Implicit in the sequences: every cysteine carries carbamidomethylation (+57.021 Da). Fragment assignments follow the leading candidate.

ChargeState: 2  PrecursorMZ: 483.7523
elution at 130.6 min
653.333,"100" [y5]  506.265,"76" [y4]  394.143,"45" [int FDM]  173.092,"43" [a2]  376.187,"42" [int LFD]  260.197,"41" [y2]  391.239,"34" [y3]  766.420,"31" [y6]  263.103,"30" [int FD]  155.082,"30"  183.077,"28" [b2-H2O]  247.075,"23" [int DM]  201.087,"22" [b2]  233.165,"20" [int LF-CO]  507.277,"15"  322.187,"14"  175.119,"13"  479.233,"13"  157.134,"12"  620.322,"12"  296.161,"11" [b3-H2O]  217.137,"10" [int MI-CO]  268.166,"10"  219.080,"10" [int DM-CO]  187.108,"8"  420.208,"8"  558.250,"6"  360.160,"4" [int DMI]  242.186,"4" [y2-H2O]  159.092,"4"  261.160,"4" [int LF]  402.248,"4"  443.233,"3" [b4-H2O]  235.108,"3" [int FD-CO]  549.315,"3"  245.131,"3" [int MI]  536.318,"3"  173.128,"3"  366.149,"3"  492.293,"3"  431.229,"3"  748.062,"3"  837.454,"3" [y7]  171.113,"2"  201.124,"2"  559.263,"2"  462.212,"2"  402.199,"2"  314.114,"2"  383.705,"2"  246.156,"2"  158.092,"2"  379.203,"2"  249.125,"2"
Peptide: EALFDMIK
Estimated confidence: firm, 99%
Theoretical neutral mass: 965.4892 Da | Bonds covered: 6 of 7 | Precursor neutral mass: 965.490 Da | Order not shown by the fragments: I7-K8

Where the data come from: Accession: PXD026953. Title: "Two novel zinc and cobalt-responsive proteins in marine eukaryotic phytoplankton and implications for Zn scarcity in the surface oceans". The peptides come from proteins digested with trypsin. Instrument used: Q Exactive.